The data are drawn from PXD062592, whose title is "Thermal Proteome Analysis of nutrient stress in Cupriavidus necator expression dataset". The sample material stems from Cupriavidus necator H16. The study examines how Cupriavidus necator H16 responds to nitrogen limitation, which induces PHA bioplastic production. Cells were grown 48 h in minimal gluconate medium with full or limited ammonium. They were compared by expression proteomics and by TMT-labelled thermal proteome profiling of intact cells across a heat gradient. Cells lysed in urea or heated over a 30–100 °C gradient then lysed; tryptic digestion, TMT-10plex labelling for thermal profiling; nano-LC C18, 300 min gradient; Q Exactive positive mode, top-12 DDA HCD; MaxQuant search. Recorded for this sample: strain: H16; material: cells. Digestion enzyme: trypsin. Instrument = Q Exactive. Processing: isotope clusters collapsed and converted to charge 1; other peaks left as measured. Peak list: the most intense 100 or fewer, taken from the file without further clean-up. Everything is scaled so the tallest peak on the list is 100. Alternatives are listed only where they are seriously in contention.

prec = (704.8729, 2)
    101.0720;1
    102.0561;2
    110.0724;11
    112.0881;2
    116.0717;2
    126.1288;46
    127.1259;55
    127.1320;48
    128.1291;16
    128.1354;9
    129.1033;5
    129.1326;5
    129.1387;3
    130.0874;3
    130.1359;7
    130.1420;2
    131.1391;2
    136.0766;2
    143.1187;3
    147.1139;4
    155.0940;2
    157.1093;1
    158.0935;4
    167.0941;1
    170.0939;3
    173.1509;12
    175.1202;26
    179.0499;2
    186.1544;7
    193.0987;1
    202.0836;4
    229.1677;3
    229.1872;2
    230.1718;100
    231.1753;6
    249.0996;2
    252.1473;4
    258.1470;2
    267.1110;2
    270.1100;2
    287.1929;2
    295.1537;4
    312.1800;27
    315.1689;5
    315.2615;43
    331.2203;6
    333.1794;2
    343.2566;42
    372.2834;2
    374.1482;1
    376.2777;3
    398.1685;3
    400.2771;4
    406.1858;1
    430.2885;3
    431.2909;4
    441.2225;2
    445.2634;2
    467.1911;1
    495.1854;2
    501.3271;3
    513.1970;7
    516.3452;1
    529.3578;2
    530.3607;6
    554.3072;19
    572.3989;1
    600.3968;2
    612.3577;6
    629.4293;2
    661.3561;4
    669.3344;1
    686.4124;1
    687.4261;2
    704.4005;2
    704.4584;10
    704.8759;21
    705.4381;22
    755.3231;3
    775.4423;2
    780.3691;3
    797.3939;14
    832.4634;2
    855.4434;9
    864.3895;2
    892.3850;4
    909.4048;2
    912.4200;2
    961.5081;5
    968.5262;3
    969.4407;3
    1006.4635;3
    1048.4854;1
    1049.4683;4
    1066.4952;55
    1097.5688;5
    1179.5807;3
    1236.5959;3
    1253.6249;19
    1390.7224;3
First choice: (tmt)-IPGDQDIEHR [high]
Chemical formula: C57[13C]4H98N17[15N]O20
Precursor error: +0.2 ppm
Bond coverage: 9 of 9
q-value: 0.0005
Species: Cupriavidus necator
Observed mass: 1407.731 Da
Order taken from the database: none
Identified fragments:
175.1202	y1
312.1800	y2
441.2225	y3
554.3072	y4
669.3344	y5
797.3939	y6
912.4200	y7
969.4407	y8
1066.4952	y9
343.2566	b1
612.3577	b4
855.4434	b6
968.5262	b7
1097.5688	b8
157.1093	y1-H2O
158.0935	y1-NH3
295.1537	y2-NH3
780.3691	y6-NH3
1048.4854	y9-H2O
1049.4683	y9-NH3
315.2615	a1
704.8759	precursor²⁺
249.0996	int. EH-H2O
267.1110	int. EH
270.1100	int. PGD
398.1685	int. PGDQ
513.1970	int. PGDQD
101.0720	imm Q
102.0561	imm E
110.0724	imm H
112.0881	imm R-NH3
230.1718	cleaved tag
126.1288	reporter
127.1259	reporter
127.1320	reporter
128.1291	reporter
128.1354	reporter
129.1326	reporter
129.1387	reporter
130.1359	reporter
130.1420	reporter
131.1391	reporter
231.1753	cleaved tag iso1